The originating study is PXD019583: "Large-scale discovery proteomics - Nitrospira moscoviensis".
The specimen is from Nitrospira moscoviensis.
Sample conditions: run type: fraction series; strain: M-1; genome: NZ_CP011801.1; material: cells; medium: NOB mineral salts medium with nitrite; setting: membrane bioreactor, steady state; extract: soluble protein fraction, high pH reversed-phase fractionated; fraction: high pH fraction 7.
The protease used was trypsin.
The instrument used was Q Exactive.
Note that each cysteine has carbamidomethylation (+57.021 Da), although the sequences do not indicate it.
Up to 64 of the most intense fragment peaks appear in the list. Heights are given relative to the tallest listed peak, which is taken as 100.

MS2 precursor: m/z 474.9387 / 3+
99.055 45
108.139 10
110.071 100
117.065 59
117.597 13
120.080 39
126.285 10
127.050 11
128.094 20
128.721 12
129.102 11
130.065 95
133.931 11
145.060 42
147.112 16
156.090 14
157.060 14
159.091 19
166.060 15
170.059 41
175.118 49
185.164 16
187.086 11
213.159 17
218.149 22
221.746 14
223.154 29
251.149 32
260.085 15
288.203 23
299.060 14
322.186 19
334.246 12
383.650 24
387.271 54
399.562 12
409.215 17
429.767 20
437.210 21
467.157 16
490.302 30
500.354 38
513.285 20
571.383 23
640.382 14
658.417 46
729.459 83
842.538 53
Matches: {"GSDALHLASALVLR": "near certain"}
PTMs: none
Formula: C62H107N19O19
Monoisotopic mass: 1421.7991 Da
Precursor error: -3.4 ppm
Explained intensity: 58%
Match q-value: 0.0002
Species: Nitrospira moscoviensis
Measured neutral mass: 1421.794 Da
Fragment matches: 175.118 [y1], 288.203 [y2], 387.271 [y3], 500.354 [y4], 571.383 [y5], 658.417 [y6], 729.459 [y7], 842.538 [y8], 490.302 [y9²⁺], 145.060 [b2], 260.085 [b3], 127.050 [b2-H2O], 117.065 [a2], 185.164 [int(LV-CO)], 213.159 [int(LV)], 223.154 [int(LH-CO)], 251.149 [int(LH)], 322.186 [int(ALH)], 409.215 [int(HLAS)], 437.210 [int(DALH)], 110.071 [Imm-H]